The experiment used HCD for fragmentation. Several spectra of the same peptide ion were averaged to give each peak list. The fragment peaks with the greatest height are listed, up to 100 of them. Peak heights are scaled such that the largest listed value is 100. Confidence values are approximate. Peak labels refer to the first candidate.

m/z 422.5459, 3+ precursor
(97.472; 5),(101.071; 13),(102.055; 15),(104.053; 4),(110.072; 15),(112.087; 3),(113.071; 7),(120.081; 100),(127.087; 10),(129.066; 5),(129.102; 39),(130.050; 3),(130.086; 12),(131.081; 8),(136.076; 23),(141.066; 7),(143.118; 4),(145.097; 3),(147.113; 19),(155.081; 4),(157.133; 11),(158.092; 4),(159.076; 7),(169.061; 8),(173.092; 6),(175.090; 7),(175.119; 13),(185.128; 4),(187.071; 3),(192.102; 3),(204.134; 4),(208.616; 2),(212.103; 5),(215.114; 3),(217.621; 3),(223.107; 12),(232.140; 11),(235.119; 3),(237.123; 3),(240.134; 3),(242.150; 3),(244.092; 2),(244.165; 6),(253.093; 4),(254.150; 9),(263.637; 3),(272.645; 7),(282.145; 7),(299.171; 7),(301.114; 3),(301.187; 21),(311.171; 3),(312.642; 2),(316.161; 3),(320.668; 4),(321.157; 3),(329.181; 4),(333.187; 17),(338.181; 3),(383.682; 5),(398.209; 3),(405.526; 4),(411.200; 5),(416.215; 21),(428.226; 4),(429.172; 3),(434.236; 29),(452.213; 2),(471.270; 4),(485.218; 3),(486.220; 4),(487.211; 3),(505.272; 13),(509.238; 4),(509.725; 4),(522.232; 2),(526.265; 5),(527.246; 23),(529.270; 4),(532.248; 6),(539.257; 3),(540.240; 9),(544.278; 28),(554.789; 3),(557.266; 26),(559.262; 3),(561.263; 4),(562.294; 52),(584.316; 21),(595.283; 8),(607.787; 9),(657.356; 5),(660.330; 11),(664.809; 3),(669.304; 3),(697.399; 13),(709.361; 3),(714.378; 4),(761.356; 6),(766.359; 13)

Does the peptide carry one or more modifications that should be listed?
None.

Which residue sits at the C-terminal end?
Arginine, symbol R.

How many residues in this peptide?
Peptide length = 12 residues.

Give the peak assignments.
101.07 Imm-Q, 102.06 Imm-E, 112.09 Imm-R-17, 120.08 b2-18^2, 129.07 internal GA, 131.08 internal TG-28, 141.07 internal TG-18, 145.10 internal AT-28, 155.08 internal AT-18, 158.09 y1-17, 159.08 internal TG, 173.09 internal AT, 175.12 y1, 208.62 y4-18^2, 215.11 y2-17, 217.62 y4^2, 232.14 y2, 240.13 b2-17, 244.09 internal NE, 272.65 y6-18^2, 301.11 internal GNE, 316.16 y3-17, 333.19 y3, 411.20 b4-17, 428.23 b4, 429.17 internal QGNE, 434.24 y4, 505.27 y5, 509.24 b10-17^2, 529.27 a5, 539.26 b5-18, 540.24 b5-17, 544.28 y6-18, 557.27 b5, 562.29 y6, 709.36 y7, 761.36 b7

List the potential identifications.
KQGNEFGATTGR, 0.99

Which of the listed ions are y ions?
y1, y2, y3, y4, y5, y6 and y7.

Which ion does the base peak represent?
Peak at m/z 120.081, assigned b2-18^2: the first 2 residues (KQ), charge 2+ after loss of water.